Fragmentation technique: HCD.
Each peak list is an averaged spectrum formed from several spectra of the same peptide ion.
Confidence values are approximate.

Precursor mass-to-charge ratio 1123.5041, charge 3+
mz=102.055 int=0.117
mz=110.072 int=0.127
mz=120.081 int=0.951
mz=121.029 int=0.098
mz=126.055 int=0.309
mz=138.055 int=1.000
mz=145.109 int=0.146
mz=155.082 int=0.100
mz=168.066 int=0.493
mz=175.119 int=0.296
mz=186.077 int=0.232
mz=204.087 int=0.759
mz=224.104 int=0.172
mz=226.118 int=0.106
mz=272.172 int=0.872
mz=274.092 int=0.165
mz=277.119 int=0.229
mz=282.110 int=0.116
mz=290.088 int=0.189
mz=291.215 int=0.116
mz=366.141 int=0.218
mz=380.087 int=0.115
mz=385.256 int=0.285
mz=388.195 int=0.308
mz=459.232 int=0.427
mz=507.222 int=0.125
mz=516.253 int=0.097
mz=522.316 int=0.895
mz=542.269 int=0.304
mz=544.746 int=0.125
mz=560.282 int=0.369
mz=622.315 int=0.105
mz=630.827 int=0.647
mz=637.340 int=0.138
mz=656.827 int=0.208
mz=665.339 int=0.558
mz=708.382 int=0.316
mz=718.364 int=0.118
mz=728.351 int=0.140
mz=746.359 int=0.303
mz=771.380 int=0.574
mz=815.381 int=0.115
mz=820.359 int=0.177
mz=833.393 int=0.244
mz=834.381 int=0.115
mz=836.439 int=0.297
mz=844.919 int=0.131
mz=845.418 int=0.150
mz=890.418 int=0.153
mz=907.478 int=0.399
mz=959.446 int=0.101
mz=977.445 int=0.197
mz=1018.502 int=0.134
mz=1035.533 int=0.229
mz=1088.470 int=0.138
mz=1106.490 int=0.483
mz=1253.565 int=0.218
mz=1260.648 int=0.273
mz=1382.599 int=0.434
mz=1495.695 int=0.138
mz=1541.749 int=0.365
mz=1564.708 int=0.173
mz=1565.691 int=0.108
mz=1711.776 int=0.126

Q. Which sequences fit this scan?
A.
1) (itraq4)-GGEATWSGSEFEISFPDS(ph)PGAQAQADHLPR (confidence 99%)

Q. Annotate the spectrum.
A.
immonium E: 102.055
immonium H: 110.072
immonium F: 120.081
tag ion: 145.109
int(PG): 155.082
y1: 175.119
int(PGA): 226.118
y2: 272.172
int(EF): 277.119
int(PDS(ph)): 380.087
y3: 385.256
b3: 388.195
b4: 459.232
y4: 522.316
b5-H2O: 542.269
b5: 560.282
y12-NH3++: 622.315
y12++: 630.827
y5: 637.340
y13-H3PO4++: 665.339
y6: 708.382
a6: 718.364
b6-H2O: 728.351
b6: 746.359
y15-H3PO4++: 771.380
b7-H2O: 815.381
y15++: 820.359
b7: 833.393
y7: 836.439
y16-H3PO4++: 844.919
y16-H3PO4++ iso1: 845.418
b8: 890.418
y8: 907.478
b9: 977.445
y9-NH3: 1018.502
y9: 1035.533
b10-H2O: 1088.470
b10: 1106.490
b11: 1253.565
y12: 1260.648
b12: 1382.599
b13: 1495.695
y15-H3PO4: 1541.749
b14-H2O: 1564.708
b14-H2O iso1: 1565.691
b15-H2O: 1711.776

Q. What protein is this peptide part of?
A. Golgi reassembly-stacking protein 1 (Gorasp1, Q91X51), residues 359 to 388.

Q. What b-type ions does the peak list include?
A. b3, b4, b5, b6, b7, b8, b9, b10, b11, b12 and b13.

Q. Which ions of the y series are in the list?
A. y1, y2, y3, y4, y5, y6, y7, y8, y9, y12 and y15.